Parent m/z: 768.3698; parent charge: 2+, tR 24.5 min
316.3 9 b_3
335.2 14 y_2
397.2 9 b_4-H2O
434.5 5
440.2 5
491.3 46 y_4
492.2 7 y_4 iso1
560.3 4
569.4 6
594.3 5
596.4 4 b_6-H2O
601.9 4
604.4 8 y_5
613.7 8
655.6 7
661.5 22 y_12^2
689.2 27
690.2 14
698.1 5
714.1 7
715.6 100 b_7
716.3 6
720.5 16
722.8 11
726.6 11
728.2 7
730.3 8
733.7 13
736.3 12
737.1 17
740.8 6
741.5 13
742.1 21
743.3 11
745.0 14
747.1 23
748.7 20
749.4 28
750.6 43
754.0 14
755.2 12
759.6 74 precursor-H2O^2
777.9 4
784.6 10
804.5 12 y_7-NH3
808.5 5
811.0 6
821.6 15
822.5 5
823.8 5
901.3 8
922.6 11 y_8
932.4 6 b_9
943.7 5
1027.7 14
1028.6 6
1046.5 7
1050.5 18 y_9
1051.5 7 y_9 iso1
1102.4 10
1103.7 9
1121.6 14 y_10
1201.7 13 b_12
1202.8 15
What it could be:
1. DVTVAQTGC[Carbamidomethyl]IGVC[Carbamidomethyl]R, 99%
Modified residues: carbamidomethylation on C9 and carbamidomethylation on C13
Molecular formula: C61H106N20O22S2
Calculated monoisotopic mass: 1534.7232 Da
Error: +1.2 ppm
Share of listed intensity explained: 41%
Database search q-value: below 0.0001
Observed mass: 1534.725 Da
Residues the ladder does not order: D1-V2, G8-C9, G11-V12, C13-R14

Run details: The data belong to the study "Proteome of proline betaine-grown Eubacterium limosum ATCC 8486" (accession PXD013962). Source organism: Eubacterium limosum. Recorded for this sample: strain: ATCC 8486; material: cells; medium: defined medium with 50 mM proline betaine; treatment: growth substrate proline betaine. The enzyme used for digestion was trypsin. The data come from Orbitrap Fusion. Low-resolution MS/MS; allow 0.5 m/z on fragment masses.